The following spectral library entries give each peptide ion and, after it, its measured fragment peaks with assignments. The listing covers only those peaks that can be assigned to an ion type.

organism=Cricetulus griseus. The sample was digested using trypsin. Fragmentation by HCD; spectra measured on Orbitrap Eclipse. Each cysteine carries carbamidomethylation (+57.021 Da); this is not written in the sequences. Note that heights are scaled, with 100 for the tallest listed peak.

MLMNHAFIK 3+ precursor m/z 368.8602
120.080  72 = immonium F
129.102  100 = y1-H2O
130.086  40 = y1-NH3
147.112  78 = y1
217.136  64 = a2
245.131  13 = b2
260.197  17 = y2
308.184  15 = y5++
365.205  15 = y6++
407.264  11 = y3
422.211  7 = y7-NH3++
430.728  23 = y7++
454.185  6 = int MNHA
470.211  6 = int NHAF
478.301  14 = y4
478.754  6 = y8-NH3++
487.265  22 = y8++
615.362  15 = y5
860.451  12 = y7
Certainty: 99%

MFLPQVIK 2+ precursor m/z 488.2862
104.053  46 = immonium M
120.081  46 = immonium F
129.102  53 = y1-H2O
130.086  7 = y1-NH3
147.113  14 = y1
226.119  12 = int PQ
251.121  100 = a2
260.197  8 = y2
279.115  45 = b2
325.185  29 = int PQV
359.265  9 = y3
392.200  4 = b3
438.272  20 = int LPQV
584.376  70 = y5
697.460  44 = y6
844.526  18 = y7
845.536  18 = y7 iso1
Certainty: 99%

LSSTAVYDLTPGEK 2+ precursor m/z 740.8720
173.128  54 = a2
201.123  45 = b2
270.145  22 = b3-H2O
272.160  8 = int TAV
284.124  8 = int PGE
288.155  8 = b3
347.154  12 = int SSTA
412.220  9 = y4-H2O
430.229  82 = y4
442.229  10 = b5-H2O
531.278  22 = y5
644.362  16 = y6
722.378  23 = b7
759.381  26 = y7
904.448  7 = y8-H2O
922.449  100 = y8
932.462  7 = b9-H2O
1021.517  60 = y9
1075.520  13 = y10-NH3
1092.556  26 = y10
1193.596  20 = y11
1280.620  35 = y12
1367.654  11 = y13
Certainty: 90%